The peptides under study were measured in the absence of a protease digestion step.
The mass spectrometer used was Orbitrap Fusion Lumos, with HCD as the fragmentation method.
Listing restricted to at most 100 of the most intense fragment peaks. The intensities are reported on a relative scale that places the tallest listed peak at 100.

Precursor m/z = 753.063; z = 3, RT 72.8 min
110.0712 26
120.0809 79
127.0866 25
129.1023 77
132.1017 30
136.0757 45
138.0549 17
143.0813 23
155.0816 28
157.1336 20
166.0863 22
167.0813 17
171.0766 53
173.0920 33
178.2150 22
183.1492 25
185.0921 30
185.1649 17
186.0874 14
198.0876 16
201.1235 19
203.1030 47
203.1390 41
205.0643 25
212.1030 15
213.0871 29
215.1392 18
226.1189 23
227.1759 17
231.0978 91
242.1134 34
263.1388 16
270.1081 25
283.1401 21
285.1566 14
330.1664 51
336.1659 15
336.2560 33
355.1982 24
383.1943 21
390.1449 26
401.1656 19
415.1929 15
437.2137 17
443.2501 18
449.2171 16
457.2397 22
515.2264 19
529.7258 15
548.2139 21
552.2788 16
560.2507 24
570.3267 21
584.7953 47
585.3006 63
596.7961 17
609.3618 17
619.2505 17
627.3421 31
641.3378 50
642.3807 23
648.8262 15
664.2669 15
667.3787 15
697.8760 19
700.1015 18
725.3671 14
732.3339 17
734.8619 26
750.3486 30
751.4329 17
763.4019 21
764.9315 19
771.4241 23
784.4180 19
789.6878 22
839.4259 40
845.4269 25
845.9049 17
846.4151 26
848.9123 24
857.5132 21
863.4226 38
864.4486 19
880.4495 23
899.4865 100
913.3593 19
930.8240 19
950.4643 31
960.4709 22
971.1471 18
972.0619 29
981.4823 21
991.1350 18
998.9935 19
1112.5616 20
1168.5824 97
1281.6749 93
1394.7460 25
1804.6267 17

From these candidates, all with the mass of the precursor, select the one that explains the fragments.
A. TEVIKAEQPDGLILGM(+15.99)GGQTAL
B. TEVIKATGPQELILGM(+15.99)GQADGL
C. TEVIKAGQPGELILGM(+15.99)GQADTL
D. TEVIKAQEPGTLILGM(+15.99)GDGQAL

Option A: TEVIKAEQPDGLILGM(+15.99)GGQTAL.

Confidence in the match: 99%
Assigned peaks: b8 at 899.49, b11 at 1168.58, b12 at 1281.67, b2 at 231.10, b11^2+ 13C at 585.30, b3 at 330.17, b12^2+ at 641.34, a2 at 203.10, b11^2+ at 584.80, y2 at 203.14, y9 at 863.42, y1 at 132.10, y8 at 750.35, b2-18 at 213.09, internal-M(+15.99)GGQ at 390.14, y9-18 at 845.43, internal-PDG at 270.11, b13 at 1394.75, b6 at 642.38, b7 at 771.42, internal-KAEQ at 457.24, internal-PDGL at 383.19, b13^2+ at 697.88, b4 at 443.25, internal-PDGLIL at 609.36, y8-18 at 732.33